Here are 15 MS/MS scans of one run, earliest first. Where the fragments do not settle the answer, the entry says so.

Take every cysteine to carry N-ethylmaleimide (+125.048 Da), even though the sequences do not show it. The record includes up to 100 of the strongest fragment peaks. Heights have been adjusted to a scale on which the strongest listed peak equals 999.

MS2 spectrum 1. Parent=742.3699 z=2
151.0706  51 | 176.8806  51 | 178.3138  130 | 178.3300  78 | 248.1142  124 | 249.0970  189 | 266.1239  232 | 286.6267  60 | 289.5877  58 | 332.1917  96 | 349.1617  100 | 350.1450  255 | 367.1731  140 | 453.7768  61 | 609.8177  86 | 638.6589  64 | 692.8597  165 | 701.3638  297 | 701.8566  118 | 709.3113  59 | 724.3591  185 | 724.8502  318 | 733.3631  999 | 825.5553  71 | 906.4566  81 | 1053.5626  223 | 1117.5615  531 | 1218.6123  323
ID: QHTPNTGVAM(ox)VGQK
Confidence in the match: 90%
Other contenders: none found
Annotated peaks:
precursor-H2O++ 733.3631
y11 1117.5615
y12 1218.6123
b3-NH3 350.1450
b2 266.1239
y11-CH4SO 1053.5626
b2-NH3 249.0970
b3 367.1731
b2-H2O 248.1142
b3-H2O 349.1617
y3 332.1917
y12++ 609.8177
b9 906.4566

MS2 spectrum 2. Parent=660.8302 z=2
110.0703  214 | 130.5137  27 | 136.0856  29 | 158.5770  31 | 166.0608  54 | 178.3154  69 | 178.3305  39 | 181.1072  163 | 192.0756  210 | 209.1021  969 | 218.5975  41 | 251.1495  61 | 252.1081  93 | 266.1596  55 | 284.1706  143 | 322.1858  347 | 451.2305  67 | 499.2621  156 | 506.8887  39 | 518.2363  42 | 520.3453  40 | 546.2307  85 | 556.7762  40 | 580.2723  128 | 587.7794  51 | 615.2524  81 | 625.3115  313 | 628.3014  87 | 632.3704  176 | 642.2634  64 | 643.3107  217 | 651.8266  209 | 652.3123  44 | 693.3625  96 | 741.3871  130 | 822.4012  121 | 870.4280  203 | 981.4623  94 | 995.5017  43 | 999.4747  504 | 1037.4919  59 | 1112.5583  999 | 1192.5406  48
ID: AHLEELESQHK
Confidence in the match: 99%
Other contenders: none found
Annotated peaks:
y9 1112.5583
b2 209.1021
y8 999.4747
b3 322.1858
y10++ 625.3115
immonium H 110.0703
precursor-H2O++ 651.8266
y7 870.4280
a2 181.1072
y4 499.2621
y2 284.1706
y6 741.3871
b5 580.2723
b7 822.4012
b6 693.3625
y8-H2O 981.4623
y5 628.3014
b4 451.2305
HL internal 251.1495
b9 1037.4919
y2-H2O 266.1596
b10++ 587.7794
precursor-NH3++ 652.3123
y9++ 556.7762

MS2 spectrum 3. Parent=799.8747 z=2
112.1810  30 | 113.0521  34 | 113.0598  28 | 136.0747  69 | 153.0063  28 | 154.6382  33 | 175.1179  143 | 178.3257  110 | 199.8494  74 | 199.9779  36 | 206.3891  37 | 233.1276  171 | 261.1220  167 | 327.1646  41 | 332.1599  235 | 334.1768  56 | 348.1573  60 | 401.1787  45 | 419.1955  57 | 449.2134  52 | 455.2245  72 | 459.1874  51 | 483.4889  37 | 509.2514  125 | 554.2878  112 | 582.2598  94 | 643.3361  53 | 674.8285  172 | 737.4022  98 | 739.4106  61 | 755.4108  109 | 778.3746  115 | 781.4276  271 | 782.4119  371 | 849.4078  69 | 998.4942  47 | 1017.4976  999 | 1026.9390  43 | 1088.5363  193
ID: YSPYAPAASGSGSGAGAK
Confidence in the match: 90%
Other contenders: none found
Annotated peaks:
y13 1017.4976
PYA internal 332.1599
y14 1088.5363
y16++ 674.8285
PY-CO internal 233.1276
PY internal 261.1220
y13++ 509.2514
y10 778.3746
b5 582.2598
immonium Y 136.0747
y11 849.4078
b3 348.1573
SPYA internal 419.1955
PAAS internal 327.1646

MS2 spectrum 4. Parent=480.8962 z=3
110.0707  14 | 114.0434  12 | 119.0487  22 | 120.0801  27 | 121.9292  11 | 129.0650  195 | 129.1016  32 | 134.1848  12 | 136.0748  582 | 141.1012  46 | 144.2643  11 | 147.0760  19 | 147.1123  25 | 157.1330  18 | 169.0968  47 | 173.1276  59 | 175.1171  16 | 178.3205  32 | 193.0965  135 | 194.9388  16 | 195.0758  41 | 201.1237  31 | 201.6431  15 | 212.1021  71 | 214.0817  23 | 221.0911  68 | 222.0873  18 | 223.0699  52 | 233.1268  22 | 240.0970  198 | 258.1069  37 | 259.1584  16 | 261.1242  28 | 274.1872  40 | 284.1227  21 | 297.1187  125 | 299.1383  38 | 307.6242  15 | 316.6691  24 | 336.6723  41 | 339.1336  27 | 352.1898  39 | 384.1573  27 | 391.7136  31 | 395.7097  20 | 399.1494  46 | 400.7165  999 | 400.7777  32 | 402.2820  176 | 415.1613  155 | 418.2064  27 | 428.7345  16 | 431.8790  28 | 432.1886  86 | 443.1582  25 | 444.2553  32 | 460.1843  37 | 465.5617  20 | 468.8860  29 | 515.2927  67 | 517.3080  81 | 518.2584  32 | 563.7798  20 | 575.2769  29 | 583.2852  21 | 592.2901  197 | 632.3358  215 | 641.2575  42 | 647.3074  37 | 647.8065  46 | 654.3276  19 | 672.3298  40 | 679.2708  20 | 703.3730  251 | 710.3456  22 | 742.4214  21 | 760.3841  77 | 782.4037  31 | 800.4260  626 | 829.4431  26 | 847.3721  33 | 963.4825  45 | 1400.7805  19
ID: EQGYYPADDVRK
Confidence in the match: 99%
Other contenders: none found
Annotated peaks:
y7++ 400.7165
y7 800.4260
immonium Y 136.0748
y6 703.3730
y5 632.3358
b2-H2O 240.0970
y10++ 592.2901
y3 402.2820
GY-CO internal 193.0965
b3-H2O 297.1187
y4 517.3080
GY internal 221.0911
PA internal 169.0968
PADD internal 399.1494
PA-CO internal 141.1012
y11-NH3++ 647.8065
y8 963.4825
b5 641.2575
y6++ 352.1898
b4-H2O 460.1843
b2 258.1069
y1-H2O 129.1016
y7-H2O++ 391.7136
YP internal 261.1242
GYY internal 384.1573
y1 147.1123
y5++ 316.6691
YP-CO internal 233.1268
PAD internal 284.1227
y10-H2O++ 583.2852
y9++ 563.7798
y4++ 259.1584
y3++ 201.6431

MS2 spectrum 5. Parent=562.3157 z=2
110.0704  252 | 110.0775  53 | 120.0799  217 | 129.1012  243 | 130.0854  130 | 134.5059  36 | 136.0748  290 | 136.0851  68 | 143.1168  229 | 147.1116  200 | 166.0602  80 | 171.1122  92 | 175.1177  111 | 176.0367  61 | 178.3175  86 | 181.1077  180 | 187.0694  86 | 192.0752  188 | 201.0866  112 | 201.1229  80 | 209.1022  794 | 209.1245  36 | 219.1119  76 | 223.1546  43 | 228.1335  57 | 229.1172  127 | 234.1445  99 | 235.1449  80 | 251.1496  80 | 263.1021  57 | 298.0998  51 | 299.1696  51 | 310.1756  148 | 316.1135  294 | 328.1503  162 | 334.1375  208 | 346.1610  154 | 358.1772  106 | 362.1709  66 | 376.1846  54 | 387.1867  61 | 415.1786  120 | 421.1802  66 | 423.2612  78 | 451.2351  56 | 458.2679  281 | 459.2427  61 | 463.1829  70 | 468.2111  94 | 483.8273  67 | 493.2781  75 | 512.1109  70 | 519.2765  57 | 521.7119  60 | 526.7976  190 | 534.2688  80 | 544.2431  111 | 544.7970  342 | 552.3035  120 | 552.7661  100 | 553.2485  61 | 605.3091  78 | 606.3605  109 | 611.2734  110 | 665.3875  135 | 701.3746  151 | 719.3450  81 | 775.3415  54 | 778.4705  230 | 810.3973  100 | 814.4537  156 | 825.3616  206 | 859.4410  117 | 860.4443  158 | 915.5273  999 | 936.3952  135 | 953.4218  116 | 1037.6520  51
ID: AHHLIELYK
Confidence in the match: 99%
Other contenders: none found
Annotated peaks:
y7 915.5273
b2 209.1022
immonium Y 136.0748
y7++ 458.2679
immonium H 110.0704
y1-H2O 129.1012
y6 778.4705
y1 147.1116
y8++ 526.7976
a2 181.1077
b3-H2O 328.1503
b7 814.4537
b3 346.1610
b6 701.3746
y2 310.1756
y5 665.3875
y1-NH3 130.0854
y4 552.3035
HL internal 251.1496
y3 423.2612
HLIE internal 493.2781
b4 459.2427
IELY internal 519.2765
HL-CO internal 223.1546

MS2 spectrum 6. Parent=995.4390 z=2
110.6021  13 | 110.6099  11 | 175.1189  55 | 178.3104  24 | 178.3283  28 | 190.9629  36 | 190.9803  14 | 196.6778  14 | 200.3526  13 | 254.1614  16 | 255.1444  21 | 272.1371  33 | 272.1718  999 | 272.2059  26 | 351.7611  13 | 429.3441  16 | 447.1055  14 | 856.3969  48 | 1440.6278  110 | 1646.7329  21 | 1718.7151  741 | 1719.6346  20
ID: YDAYGGGPGYGERPYDPR
Confidence in the match: 60%
Other contenders: none found
Annotated peaks:
y2 272.1718
b16 1718.7151
b14 1440.6278
y1 175.1189
y16++ 856.3969
y2-NH3 255.1444
y2-H2O 254.1614

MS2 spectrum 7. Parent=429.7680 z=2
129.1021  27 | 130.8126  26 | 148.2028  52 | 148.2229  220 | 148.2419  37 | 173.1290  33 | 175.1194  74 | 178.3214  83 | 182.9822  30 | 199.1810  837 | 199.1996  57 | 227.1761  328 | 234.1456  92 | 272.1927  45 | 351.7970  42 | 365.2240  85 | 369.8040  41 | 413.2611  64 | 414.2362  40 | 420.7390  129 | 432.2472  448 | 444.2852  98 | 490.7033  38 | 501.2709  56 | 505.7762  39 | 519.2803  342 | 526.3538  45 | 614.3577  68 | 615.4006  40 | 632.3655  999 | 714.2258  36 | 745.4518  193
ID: LLISPTSK
Confidence in the match: 99%
Other contenders: none found
Annotated peaks:
y6 632.3655
a2 199.1810
y4 432.2472
y5 519.2803
b2 227.1761
y7 745.4518
y2 234.1456
y6-H2O 614.3577
y5-H2O 501.2709
y4-H2O 414.2362
y1-H2O 129.1021

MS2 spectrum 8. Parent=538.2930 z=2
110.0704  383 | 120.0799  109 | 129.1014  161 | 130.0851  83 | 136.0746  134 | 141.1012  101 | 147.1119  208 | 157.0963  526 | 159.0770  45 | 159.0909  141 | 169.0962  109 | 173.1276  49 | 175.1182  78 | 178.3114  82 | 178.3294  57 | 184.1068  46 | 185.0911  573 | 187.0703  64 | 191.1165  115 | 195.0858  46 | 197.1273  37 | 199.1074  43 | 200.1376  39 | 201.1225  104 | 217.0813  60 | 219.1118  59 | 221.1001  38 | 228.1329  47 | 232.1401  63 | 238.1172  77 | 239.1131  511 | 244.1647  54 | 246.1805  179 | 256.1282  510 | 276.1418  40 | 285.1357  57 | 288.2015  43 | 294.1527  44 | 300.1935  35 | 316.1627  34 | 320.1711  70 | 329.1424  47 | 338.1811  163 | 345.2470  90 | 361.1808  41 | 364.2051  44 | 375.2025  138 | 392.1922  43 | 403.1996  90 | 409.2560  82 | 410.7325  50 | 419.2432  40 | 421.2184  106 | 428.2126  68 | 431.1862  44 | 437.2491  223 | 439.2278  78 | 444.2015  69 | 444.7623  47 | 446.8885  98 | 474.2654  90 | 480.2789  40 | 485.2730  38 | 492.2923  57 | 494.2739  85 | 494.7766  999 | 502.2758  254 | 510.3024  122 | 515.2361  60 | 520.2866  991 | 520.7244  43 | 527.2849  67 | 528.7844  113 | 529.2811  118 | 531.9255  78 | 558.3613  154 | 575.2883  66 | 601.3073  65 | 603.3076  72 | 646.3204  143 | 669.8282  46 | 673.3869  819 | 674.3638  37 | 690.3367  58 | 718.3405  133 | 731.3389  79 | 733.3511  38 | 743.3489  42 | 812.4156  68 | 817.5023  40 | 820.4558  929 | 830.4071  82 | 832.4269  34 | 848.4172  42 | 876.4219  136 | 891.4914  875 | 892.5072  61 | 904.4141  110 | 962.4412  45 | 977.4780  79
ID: SPAFDNVVVK
Confidence in the match: 99%
Other contenders: none found
Annotated peaks:
y9++ 494.7766
y7 820.4558
y8 891.4914
y6 673.3869
b2 185.0911
a2 157.0963
b3 256.1282
y8-H2O++ 437.2491
y1 147.1119
y2 246.1805
y1-H2O 129.1014
y5 558.3613
a4 375.2025
precursor-H2O++ 529.2811
AF-CO internal 191.1165
immonium F 120.0799
PA internal 169.0962
PA-CO internal 141.1012
b4 403.1996
y3 345.2470
y1-NH3 130.0851
b8 830.4071
b7 731.3389
b3-H2O 238.1172
DNVV internal 428.2126
AF internal 219.1118
y7++ 410.7325
a3 228.1329
DNV internal 329.1424
PAF internal 316.1627

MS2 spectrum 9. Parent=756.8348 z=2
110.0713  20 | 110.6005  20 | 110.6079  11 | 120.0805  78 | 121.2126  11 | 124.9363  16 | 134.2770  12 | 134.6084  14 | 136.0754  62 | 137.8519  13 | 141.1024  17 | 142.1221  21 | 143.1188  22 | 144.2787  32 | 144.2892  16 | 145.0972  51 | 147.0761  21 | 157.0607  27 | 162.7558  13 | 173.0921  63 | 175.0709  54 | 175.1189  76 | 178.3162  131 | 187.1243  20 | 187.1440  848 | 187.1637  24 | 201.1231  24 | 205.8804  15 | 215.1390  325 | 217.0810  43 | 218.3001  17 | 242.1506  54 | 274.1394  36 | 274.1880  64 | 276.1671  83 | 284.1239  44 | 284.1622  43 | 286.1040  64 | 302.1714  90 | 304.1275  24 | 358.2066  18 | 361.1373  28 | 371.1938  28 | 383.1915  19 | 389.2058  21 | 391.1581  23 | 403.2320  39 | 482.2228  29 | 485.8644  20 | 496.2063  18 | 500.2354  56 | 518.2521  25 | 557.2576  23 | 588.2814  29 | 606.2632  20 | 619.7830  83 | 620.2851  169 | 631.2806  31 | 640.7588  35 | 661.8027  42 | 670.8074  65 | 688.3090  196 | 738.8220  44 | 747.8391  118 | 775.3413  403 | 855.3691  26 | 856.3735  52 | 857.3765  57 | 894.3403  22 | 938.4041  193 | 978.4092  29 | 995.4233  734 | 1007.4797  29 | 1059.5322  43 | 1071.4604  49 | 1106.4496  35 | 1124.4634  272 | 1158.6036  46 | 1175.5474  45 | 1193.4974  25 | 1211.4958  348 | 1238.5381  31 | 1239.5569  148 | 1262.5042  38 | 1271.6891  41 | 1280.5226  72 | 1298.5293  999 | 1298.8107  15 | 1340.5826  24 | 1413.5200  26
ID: TLSSEGYSGCEVR
Confidence in the match: 99%
Other contenders: none found
Annotated peaks:
y11 1298.5293
a2 187.1440
y8 995.4233
y6 775.3413
y10 1211.4958
b2 215.1390
y9 1124.4634
y5 688.3090
y7 938.4041
precursor-H2O++ 747.8391
b3 302.1714
y1 175.1189
y11-H2O 1280.5226
y2 274.1880
immonium Y 136.0754
b5-H2O 500.2354
SS internal 175.0709
SE internal 217.0810
b3-H2O 284.1622
y3 403.2320
y9-H2O 1106.4496
y11-H2O++ 640.7588
y4 631.2806
y8-NH3 978.4092
SSEG internal 361.1373
b4-H2O 371.1938
SS-H2O internal 157.0607
b5 518.2521
y10-H2O 1193.4974
LS internal 201.1231
b6-H2O 557.2576
SS-CO internal 147.0761
b4 389.2058
y10++ 606.2632

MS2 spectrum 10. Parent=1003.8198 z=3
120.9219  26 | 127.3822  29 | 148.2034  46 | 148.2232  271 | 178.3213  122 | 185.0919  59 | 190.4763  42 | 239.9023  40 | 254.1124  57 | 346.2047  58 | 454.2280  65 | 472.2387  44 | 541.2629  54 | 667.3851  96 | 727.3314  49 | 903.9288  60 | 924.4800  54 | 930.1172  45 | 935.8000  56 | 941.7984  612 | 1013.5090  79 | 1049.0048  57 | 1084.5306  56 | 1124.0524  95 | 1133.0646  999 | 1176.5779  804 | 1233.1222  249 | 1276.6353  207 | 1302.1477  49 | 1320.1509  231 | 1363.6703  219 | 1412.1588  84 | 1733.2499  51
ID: DAPSSSLSPAAASSASDRDAQIAADHALAQK
Confidence in the match: 90%
Other contenders: none found
Annotated peaks:
y23++ 1133.0646
y24++ 1176.5779
y29+++ 941.7984
y25++ 1233.1222
y27++ 1320.1509
y28++ 1363.6703
y26++ 1276.6353
y6 667.3851
y23-H2O++ 1124.0524
y20++ 1013.5090
y9-NH3++ 454.2280
PS internal 185.0919
y3 346.2047
y21++ 1049.0048
y22++ 1084.5306
y9 924.4800
b8-H2O 727.3314
PSSSL internal 472.2387

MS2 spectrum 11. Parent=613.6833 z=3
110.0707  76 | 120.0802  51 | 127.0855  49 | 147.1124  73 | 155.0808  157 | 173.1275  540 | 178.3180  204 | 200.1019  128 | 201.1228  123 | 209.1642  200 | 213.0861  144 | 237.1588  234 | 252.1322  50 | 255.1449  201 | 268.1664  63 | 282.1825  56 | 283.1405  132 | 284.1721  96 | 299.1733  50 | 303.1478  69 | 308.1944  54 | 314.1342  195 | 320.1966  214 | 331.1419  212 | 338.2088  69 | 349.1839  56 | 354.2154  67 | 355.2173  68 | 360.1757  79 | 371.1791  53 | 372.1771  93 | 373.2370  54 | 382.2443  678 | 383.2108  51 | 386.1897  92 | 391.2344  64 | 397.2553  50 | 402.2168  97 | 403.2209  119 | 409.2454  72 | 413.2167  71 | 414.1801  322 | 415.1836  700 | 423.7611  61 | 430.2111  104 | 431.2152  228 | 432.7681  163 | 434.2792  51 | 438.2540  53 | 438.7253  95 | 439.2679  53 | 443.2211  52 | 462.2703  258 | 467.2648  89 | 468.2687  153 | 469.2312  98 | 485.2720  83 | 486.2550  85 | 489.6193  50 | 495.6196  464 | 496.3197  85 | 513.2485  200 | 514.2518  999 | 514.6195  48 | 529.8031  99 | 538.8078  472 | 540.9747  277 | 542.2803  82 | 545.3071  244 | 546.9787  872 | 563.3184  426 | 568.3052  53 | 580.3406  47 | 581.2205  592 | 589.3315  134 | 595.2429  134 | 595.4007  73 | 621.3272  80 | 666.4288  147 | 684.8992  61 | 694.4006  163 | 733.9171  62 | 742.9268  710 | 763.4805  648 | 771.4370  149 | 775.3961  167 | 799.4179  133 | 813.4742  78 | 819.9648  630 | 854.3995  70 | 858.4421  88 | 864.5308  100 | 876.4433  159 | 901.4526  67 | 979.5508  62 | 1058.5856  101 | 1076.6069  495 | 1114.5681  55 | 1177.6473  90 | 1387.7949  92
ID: SLPGPPLTPDTPAVVLHK
Confidence in the match: 99%
Other contenders: none found
Annotated peaks:
y16+++ 546.9787
y14++ 742.9268
TPDT internal 415.1836
y7++ 382.2443
y7 763.4805
y16++ 819.9648
a2 173.1275
y10 1076.6069
y10++ 538.8078
PGPPLT internal 563.3184
PGPPL internal 462.2703
TPD internal 314.1342
y8++ 432.7681
y13++ 694.4006
y15++ 771.4370
y6 666.4288
y11++ 589.3315
b2 201.1228
y8 864.5308
y10-H2O++ 529.8031
y2 284.1721
y13 1387.7949
y11 1177.6473
y4 496.3197
PPLTPD internal 621.3272
immonium H 110.0707
y1 147.1124
PPLT internal 409.2454
LPG internal 268.1664
y14-H2O++ 733.9171
y9 979.5508
y8-H2O++ 423.7611
PGPP internal 349.1839
PPL internal 308.1944
y3 397.2553
PGP internal 252.1322

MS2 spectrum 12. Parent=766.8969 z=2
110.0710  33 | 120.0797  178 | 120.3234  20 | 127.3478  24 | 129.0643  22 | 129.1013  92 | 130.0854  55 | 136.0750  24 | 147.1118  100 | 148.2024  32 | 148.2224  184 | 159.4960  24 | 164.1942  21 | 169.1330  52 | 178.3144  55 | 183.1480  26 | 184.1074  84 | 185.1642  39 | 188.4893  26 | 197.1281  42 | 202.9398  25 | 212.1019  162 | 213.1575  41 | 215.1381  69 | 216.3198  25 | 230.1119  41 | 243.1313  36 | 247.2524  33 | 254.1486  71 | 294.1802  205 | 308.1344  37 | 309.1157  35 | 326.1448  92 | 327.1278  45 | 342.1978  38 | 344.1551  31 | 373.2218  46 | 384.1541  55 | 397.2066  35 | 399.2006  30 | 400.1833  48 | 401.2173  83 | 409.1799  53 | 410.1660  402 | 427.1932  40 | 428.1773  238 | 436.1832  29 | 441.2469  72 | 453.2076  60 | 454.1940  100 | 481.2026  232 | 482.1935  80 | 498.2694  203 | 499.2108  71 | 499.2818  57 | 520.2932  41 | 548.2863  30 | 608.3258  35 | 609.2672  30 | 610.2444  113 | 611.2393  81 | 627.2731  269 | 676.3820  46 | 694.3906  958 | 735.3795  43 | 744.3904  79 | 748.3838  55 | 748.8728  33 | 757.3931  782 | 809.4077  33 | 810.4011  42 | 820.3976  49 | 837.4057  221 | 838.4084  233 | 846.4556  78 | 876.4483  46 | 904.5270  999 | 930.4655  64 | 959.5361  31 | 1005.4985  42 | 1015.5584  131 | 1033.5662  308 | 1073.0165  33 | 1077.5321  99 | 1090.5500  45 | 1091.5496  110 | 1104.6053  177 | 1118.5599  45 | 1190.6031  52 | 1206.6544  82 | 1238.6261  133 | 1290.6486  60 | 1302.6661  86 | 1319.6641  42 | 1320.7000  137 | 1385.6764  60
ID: EIATLENEMIELK
Confidence in the match: 90%
Other contenders: none found
Annotated peaks:
y1 147.1118
y1-H2O 129.1013
y6-H2O 744.3904
a2 215.1381
y11 1290.6486
y1-NH3 130.0854
y7 876.4483
y9 1118.5599
y8 1005.4985
b2 243.1313
b4-H2O 397.2066

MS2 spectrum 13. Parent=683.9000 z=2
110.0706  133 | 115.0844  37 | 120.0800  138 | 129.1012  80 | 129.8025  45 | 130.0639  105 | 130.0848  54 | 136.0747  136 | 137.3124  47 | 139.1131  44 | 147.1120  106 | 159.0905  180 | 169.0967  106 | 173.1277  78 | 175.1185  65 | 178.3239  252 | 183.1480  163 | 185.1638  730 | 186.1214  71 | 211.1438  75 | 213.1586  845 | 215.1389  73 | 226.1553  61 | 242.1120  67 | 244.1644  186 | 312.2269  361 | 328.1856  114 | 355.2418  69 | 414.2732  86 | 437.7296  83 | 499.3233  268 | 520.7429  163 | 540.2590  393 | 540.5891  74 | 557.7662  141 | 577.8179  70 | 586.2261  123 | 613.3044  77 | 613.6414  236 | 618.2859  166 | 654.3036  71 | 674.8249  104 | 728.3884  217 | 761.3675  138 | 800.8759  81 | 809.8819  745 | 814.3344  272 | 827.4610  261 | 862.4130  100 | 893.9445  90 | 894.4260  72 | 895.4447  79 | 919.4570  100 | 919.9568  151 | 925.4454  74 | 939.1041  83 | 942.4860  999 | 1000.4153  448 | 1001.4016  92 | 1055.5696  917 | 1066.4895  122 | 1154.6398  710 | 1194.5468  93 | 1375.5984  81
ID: VIVIDVNDPLAAK
Confidence in the match: 99%
Other contenders: none found
Annotated peaks:
y9 942.4860
y10 1055.5696
b2 213.1586
a2 185.1638
y11 1154.6398
b3 312.2269
y5 499.3233
y8 827.4610
y7 728.3884
PL-CO internal 183.1480
VID internal 328.1856
y1 147.1120
y1-H2O 129.1012
PL internal 211.1438
y11++ 577.8179
y1-NH3 130.0848

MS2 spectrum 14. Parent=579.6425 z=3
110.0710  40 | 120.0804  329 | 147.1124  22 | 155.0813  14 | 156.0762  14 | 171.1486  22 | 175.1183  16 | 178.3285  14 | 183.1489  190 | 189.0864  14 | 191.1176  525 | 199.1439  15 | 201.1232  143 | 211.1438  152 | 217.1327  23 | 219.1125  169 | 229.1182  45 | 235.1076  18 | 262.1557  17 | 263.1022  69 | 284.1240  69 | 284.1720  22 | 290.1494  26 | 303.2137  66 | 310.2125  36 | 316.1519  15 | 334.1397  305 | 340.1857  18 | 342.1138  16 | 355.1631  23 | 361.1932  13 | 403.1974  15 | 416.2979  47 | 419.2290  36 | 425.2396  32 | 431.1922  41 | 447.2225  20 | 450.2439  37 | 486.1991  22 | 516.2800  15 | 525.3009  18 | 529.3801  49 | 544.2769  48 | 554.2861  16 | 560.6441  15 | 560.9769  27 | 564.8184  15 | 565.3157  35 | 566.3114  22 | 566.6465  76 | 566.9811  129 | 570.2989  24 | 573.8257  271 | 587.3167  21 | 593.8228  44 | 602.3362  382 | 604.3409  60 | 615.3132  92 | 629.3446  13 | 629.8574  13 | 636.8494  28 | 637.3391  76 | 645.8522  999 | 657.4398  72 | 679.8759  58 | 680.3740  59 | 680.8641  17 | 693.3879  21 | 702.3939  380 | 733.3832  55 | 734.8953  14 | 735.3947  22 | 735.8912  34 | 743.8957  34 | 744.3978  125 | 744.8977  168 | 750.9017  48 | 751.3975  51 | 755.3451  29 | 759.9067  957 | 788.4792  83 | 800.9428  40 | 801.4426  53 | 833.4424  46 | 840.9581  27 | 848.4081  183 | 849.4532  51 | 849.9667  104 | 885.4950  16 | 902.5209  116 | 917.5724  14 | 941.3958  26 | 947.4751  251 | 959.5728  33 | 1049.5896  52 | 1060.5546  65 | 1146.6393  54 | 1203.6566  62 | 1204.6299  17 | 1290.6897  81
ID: AFDISGPFNMQIIRK
Confidence in the match: 99%
Other contenders: none found
Annotated peaks:
y11++ 645.8522
y13++ 759.9067
a2 191.1176
y10++ 602.3362
y12++ 702.3939
immonium F 120.0804
b3 334.1397
y9++ 573.8257
b2 219.1125
IS internal 201.1232
y7 902.5209
y6 788.4792
y11 1290.6897
y11-NH3++ 637.3391
y5 657.4398
FD internal 263.1022
y2 303.2137
y10 1203.6566
y9 1146.6393
y8 1049.5896
y13-NH3++ 751.3975
y4 529.3801
y13-H2O++ 750.9017
y3 416.2979
y14++ 833.4424
DI internal 229.1182
y10-NH3++ 593.8228
a4 419.2290
y9-NH3++ 565.3157
y11-H2O++ 636.8494
y1 147.1124
y12-H2O++ 693.3879
b4 447.2225
FD-CO internal 235.1076
y8++ 525.3009
y7-NH3 885.4950
DIS internal 316.1519
GP internal 155.0813

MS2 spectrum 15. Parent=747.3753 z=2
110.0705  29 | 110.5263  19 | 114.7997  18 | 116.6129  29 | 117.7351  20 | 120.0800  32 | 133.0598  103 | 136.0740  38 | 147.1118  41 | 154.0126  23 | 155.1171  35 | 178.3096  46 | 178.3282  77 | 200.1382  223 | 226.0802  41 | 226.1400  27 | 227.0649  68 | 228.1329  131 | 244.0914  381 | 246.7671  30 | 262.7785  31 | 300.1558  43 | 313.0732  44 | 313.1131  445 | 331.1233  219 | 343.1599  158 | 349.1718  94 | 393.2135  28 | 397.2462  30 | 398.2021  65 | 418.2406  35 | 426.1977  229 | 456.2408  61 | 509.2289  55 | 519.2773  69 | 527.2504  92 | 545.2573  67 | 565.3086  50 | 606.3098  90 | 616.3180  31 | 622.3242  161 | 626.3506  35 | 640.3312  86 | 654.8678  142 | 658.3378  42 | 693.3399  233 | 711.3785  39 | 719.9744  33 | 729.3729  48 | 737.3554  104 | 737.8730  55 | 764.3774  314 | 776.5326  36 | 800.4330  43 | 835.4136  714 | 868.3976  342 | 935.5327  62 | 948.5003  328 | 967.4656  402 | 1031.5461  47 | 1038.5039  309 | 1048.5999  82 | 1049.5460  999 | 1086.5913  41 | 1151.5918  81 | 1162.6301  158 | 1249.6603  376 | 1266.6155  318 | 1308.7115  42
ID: NIDLAVMDGFGSVR
Confidence in the match: 99%
Other contenders: none found
Annotated peaks:
y9 967.4656
y8 868.3976
y12 1266.6155
y10 1038.5039
a2 200.1382
y6 622.3242
b3 343.1599
b2 228.1329
y7 737.3554
y11 1151.5918
b4 456.2408
y5 565.3086
DLA internal 300.1558
y4 418.2406
b6 626.3506
immonium F 120.0800
Apparently also in the isolation window: DQSITIAASSGLSDK (2+, m/z 746.88): y1 147.1118, b2 244.0914, b3 331.1233, y3 349.1718, y5 519.2773, b5 545.2573, y6 606.3098, b6 658.3378, y7 693.3399, b7 729.3729, y8 764.3774, y9 835.4136, y10 948.5003, y11 1049.5460, y12 1162.6301, y13 1249.6603

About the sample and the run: Organisms in this study: Yarrowia lipolytica and Rhodotorula toruloides. Sample details: strain: IFO0880; material: cells; method: label-free data-dependent acquisition, Orbitrap Fusion Lumos. Peptides were produced with trypsin as the protease. Ion dissociation was performed by HCD.